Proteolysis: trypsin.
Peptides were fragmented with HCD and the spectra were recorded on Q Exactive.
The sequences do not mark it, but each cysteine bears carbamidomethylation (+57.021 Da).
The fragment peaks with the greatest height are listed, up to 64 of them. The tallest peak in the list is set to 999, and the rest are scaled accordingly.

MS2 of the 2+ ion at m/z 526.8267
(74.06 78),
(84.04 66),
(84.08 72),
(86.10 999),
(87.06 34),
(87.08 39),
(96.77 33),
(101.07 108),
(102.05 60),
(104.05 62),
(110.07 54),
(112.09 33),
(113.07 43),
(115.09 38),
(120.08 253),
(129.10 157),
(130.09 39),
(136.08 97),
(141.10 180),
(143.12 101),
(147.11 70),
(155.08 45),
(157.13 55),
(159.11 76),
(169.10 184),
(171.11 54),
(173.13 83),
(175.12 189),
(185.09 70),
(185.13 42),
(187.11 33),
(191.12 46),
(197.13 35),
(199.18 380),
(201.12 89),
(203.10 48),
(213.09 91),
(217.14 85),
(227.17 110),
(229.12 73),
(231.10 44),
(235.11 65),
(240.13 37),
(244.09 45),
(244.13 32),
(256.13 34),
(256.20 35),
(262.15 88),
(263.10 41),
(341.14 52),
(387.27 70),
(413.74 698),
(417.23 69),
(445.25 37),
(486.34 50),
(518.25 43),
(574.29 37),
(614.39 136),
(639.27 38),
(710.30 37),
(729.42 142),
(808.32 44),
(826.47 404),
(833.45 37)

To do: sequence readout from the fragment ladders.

A neutral mass of 1051.639 Da follows from the precursor at m/z 526.8267 with charge 2+.

y series from the C-terminal end, starting value H2O + H+ (19.018):
y1 175.12: +156.10 = R
y3 387.27: +212.15 = a gap that fits L/I + V (order open)
y4 486.34: +99.07 = V
y5 614.39: +128.05 = Q
y6 729.42: +115.03 = D
y7 826.47: +97.05 = P
Final y -> MH+: 226.18 = a gap consistent with L/I + L/I

That gives <gap 226.18>PDQV<gap 212.15>R; these steps do not settle the rest.

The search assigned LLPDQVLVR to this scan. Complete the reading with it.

LL accounts for the 226.18 gap (calc. 226.168).
LV accounts for the 212.15 gap (calc. 212.152).
Whole peptide: calculated 1051.639 Da, measured 1051.639.

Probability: 0.99
What each peak is: [(86.10, "Imm-L/I"), (413.74, "y7^2+"), (826.47, "y7"), (199.18, "a2"), (175.12, "y1"), (729.42, "y6"), (614.39, "y5"), (227.17, "b2"), (101.07, "Imm-Q"), (213.09, "int PD"), (387.27, "y3"), (185.09, "int PD-CO"), (84.04, "Imm-Q-NH3"), (341.14, "int PDQ"), (486.34, "y4"), (244.09, "int DQ"), (112.09, "Imm-R-NH3")]